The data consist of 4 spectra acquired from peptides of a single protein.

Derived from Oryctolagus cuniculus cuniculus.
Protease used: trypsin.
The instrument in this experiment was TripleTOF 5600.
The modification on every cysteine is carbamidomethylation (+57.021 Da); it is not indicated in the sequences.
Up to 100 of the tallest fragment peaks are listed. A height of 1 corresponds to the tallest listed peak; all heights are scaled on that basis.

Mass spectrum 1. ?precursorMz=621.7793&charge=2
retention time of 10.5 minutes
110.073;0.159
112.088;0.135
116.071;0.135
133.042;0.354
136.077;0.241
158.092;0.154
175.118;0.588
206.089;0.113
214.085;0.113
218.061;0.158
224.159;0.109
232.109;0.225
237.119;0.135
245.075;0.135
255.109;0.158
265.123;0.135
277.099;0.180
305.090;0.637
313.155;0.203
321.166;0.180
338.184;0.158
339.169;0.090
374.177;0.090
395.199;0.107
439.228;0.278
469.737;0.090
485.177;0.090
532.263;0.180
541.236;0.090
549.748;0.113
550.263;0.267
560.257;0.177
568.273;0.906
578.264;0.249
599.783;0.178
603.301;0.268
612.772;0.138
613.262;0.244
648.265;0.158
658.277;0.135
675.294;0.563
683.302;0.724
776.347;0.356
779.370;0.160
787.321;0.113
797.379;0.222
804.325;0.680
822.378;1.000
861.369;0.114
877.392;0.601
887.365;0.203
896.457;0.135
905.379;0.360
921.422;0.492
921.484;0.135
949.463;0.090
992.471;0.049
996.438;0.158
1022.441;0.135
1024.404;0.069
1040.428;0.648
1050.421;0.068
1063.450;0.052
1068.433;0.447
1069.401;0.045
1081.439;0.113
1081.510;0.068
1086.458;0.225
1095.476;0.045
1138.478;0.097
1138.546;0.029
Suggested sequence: SGCVRDETYR
Match probability: 99%
Fragment matches: 133.04 = immonium C(cam); 136.08 = immonium Y; 158.09 = y1-NH3; 175.12 = y1; 218.06 = int GC; 245.08 = int DE; 277.10 = a3; 305.09 = b3; 338.18 = y2; 439.23 = y3; 469.74 = y7++; 532.26 = a5; 541.24 = y8-NH3++; 549.75 = y8++; 550.26 = y4-H2O; 560.26 = b5; 568.27 = y4; 578.26 = y9++; 612.77 = precursor-H2O++; 613.26 = precursor-NH3++; 675.29 = b6; 683.30 = y5; 804.33 = b7; 822.38 = y6-NH3; 887.37 = b8-H2O; 905.38 = b8; 1050.42 = b9-H2O; 1068.43 = b9; 1138.48 = y9-NH3

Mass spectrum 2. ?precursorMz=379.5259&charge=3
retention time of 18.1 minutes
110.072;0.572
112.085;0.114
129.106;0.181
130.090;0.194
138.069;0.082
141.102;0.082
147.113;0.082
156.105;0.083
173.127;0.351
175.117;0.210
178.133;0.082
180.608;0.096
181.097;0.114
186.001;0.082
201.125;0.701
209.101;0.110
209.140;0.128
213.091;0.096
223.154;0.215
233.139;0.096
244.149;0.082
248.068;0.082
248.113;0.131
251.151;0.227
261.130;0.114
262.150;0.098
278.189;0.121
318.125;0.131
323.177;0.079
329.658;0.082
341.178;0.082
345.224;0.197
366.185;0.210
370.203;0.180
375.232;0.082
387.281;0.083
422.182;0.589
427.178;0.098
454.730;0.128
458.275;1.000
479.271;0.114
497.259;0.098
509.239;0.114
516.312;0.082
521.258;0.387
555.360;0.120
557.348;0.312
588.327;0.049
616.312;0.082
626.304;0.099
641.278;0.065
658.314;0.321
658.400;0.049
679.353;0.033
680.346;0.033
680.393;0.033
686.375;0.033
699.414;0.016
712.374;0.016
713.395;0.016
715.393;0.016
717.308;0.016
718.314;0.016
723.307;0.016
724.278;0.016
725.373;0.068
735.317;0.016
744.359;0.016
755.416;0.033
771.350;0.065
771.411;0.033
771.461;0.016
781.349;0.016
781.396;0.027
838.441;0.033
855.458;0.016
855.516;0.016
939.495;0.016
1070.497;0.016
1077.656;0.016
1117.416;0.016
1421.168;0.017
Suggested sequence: DLHIHVSCR
Match probability: 99%
Fragment matches: 110.07 = immonium H; 175.12 = y1; 201.13 = a2; 261.13 = y4++; 318.13 = y2-NH3; 329.66 = y5++; 422.18 = y3; 454.73 = y7++; 479.27 = b4; 521.26 = y4; 588.33 = a5; 616.31 = b5; 641.28 = y5-NH3; 658.31 = y5; 715.39 = b6

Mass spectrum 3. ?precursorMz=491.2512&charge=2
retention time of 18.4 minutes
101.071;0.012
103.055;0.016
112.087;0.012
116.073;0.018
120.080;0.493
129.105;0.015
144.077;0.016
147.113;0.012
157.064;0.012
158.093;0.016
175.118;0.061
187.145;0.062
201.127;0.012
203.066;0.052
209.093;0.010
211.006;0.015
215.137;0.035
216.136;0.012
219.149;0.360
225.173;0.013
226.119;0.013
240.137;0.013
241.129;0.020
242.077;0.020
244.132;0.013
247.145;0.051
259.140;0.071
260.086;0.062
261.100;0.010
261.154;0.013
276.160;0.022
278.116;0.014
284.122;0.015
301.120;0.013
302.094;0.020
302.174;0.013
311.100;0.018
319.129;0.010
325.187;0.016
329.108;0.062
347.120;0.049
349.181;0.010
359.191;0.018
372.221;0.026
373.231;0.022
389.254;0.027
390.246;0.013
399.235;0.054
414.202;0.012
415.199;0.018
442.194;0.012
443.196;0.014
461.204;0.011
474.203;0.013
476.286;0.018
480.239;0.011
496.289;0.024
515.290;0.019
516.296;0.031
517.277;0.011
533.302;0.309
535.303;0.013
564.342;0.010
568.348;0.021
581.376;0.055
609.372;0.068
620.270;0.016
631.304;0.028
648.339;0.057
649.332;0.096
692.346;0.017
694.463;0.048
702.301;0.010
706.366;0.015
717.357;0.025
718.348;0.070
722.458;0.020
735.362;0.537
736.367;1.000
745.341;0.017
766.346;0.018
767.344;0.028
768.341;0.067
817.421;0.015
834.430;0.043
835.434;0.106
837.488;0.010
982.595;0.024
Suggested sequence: FVSDGSITR
Match probability: 99%
Fragment matches: 112.09 = immonium R-NH3; 120.08 = immonium F; 158.09 = y1-NH3; 175.12 = y1; 203.07 = int SD; 219.15 = a2; 242.08 = int SDG-H2O; 247.15 = b2; 259.14 = y2-NH3; 260.09 = int SDG; 302.17 = int SIT; 347.12 = int SDGS; 359.19 = int GSIT; 372.22 = y3-NH3; 389.25 = y3; 476.29 = y4; 515.29 = y5-H2O; 533.30 = y5; 631.30 = y6-NH3; 648.34 = y6; 717.36 = y7-H2O; 718.35 = y7-NH3; 735.36 = y7; 817.42 = y8-NH3; 834.43 = y8
Probably mixed in: RLEPIINK, charge 2, m/z 491.81; its peaks: 147.11 = y1; 261.15 = y2; 399.24 = b3; 496.29 = b4; 609.37 = b5; 722.46 = b6

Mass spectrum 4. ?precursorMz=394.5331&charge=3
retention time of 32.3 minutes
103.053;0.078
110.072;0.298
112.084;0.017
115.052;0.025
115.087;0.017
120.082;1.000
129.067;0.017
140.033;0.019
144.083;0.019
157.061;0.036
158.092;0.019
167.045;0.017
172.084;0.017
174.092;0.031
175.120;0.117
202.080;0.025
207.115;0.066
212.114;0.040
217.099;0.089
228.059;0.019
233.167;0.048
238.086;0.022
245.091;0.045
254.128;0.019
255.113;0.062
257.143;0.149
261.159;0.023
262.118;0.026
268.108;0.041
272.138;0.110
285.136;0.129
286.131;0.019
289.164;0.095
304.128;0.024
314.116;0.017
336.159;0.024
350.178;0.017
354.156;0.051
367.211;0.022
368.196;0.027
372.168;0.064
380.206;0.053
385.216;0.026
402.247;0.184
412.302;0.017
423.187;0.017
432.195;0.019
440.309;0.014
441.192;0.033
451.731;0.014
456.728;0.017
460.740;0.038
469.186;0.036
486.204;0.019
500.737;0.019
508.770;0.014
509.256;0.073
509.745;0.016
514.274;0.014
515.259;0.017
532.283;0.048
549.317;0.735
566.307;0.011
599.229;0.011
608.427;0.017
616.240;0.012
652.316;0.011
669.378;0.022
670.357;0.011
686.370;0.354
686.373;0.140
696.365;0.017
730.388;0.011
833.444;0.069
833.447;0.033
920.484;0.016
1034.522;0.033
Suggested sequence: FNSFHFLNR
Match probability: 99%
Fragment matches: 110.07 = immonium H; 120.08 = immonium F; 158.09 = y1-NH3; 175.12 = y1; 233.17 = int FL-CO; 245.09 = b2-NH3; 257.14 = int FH-CO; 261.16 = int FL; 262.12 = b2; 272.14 = y2-NH3; 285.14 = int FH; 289.16 = y2; 354.16 = int SFH-H2O; 372.17 = int SFH; 385.22 = y3-NH3; 402.25 = y3; 451.73 = y7-H2O++; 460.74 = y7++; 509.26 = y8-NH3++; 532.28 = y4-NH3; 549.32 = y4; 686.37 = y5; 833.44 = y6; 920.48 = y7; 1034.52 = y8

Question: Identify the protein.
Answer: Scavenger receptor cysteine-rich domain-containing protein DMBT1 (Dmbt1, Q95218).